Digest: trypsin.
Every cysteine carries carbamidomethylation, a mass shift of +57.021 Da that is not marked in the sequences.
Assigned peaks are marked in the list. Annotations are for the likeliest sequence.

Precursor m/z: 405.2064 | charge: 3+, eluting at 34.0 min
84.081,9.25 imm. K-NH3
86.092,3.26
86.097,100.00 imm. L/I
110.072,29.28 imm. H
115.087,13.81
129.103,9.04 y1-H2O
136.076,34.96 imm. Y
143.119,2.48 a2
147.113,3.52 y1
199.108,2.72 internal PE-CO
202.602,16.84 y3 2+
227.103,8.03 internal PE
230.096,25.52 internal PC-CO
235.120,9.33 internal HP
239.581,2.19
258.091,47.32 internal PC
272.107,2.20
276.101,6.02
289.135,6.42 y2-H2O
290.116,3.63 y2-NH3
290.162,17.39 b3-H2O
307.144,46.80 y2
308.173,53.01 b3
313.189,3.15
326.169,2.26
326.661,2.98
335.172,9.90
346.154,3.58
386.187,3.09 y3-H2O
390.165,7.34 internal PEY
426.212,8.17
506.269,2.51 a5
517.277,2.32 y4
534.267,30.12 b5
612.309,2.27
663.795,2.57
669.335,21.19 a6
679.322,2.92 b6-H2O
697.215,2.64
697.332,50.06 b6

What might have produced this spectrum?
GIHPEYIPCK, probability 99%